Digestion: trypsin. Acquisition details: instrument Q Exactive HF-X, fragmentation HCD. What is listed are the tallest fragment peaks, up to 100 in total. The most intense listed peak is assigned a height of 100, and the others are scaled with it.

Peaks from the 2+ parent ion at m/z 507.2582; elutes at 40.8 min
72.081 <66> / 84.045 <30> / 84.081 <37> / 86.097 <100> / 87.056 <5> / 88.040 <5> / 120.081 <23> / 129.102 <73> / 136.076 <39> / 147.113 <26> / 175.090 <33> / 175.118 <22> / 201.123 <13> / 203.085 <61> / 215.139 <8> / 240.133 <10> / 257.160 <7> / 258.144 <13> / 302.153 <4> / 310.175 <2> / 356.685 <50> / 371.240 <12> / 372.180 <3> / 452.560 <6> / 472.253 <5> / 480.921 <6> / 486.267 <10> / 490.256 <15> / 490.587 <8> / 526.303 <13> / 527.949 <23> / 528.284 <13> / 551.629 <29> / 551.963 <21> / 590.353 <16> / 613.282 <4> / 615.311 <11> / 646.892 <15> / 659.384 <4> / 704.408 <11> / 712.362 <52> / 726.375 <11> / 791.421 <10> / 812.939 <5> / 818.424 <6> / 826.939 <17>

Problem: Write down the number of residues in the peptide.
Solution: Length: 9 residues.

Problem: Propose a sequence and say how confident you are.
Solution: AMVPEDVPR, probability 99%

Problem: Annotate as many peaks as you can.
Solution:
| m/z | ion |
|---|---|
| 175.12 | y(1) |
| 371.24 | y(3) |
| 486.27 | y(4) |
| 615.31 | y(5) |
| 712.36 | y(6) |
| 356.69 | y(6)++ |
| 203.09 | b(2) |
| 302.15 | b(3) |
| 175.09 | a(2) |
| 72.08 | Imm-V |
| 84.05 | Imm-E-H2O |
| 88.04 | Imm-D |